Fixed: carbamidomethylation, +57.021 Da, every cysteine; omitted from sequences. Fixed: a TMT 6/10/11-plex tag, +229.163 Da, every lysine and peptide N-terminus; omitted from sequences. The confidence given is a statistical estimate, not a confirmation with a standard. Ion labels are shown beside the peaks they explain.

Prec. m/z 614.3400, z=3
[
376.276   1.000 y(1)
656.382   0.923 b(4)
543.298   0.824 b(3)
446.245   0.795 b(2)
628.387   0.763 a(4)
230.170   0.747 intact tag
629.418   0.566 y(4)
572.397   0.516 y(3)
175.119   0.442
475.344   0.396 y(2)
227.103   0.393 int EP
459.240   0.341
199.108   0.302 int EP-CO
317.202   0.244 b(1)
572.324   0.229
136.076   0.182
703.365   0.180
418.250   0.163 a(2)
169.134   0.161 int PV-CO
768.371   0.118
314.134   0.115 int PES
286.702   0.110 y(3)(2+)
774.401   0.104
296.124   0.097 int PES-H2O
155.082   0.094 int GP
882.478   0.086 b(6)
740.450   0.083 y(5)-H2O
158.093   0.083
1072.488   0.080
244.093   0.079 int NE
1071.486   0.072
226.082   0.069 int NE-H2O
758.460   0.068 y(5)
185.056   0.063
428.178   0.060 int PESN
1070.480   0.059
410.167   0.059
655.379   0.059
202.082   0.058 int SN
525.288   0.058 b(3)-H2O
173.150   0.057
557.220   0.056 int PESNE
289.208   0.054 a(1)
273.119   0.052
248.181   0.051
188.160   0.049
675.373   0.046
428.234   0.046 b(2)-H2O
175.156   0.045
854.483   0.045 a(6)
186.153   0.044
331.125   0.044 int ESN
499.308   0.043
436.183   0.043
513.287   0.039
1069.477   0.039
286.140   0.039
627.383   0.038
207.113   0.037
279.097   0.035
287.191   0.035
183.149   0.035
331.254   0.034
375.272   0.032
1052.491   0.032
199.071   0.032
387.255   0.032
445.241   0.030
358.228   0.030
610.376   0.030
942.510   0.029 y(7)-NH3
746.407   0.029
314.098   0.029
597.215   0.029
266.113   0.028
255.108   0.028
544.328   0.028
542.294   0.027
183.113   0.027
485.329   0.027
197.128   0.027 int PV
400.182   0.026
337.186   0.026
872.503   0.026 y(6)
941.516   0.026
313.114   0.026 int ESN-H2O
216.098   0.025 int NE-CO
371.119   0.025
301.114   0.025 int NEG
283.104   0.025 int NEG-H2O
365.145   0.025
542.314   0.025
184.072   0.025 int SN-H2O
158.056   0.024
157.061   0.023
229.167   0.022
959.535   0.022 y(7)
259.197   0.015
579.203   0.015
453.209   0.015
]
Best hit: SEPIPESNEGPVK
Confidence: high, 99%
Mass error: -0.1 ppm
Share of listed intensity explained: 72%
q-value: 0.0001
From protein: Protein disulfide-isomerase A3 (Pdia3, P27773)
Species: Mus musculus
Observed mass: 1839.998 Da
Order not fixed by the main ion series: P5-E6
Another precursor seems to contribute: GGDLMAYDR, 2+, precursor 613.81. Ions: 175.119 y(1) | 453.209 y(3) | 459.240 b(3) | 572.324 b(4) | 703.365 b(5) | 768.371 y(6) | 774.401 b(6) | 1052.491 b(8)

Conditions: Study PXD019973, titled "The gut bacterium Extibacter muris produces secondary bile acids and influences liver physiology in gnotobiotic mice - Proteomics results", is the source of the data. The sample under study is from Mus musculus. Proteolysis: trypsin. The instrument in this experiment was Q Exactive HF.